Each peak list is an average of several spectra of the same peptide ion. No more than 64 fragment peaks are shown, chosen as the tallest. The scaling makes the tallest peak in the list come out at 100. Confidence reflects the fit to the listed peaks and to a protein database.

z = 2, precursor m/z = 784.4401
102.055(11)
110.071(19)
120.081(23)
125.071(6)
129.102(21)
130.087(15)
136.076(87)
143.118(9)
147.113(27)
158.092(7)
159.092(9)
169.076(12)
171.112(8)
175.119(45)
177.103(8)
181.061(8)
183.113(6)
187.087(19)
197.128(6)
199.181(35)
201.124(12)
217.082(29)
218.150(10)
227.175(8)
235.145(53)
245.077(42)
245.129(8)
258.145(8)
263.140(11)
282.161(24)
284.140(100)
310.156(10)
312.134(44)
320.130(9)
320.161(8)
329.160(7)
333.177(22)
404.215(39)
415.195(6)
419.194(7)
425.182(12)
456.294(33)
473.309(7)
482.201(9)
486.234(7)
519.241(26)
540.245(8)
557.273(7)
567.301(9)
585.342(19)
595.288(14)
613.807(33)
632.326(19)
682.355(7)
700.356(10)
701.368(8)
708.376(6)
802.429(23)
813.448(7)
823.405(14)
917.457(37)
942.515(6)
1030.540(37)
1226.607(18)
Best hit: LLP[Dimethyl]WIDGLLDAGEK, probability 99%
Modified residues: dimethylation on P3 | Theoretical neutral mass: 1566.8657 Da | Cleavages seen: 9 of 13 | Protein: Fructose-bisphosphate aldolase class 2 (fbaA, P0AB71) | Position in protein: 116-129 | Species: Escherichia coli
What each peak is: 147.11 (y1), 333.18 (y3), 404.22 (y4), 519.24 (y5), 632.33 (y6), 802.43 (y8), 917.46 (y9), 1030.54 (y10), 227.18 (b2), 129.10 (y1-H2O), 130.09 (y1-NH3), 258.15 (y2-H2O), 199.18 (a2), 415.20 (internal WID), 102.06 (immonium E), 159.09 (immonium W)

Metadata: The sample material stems from Escherichia coli. The method of fragmentation was HCD.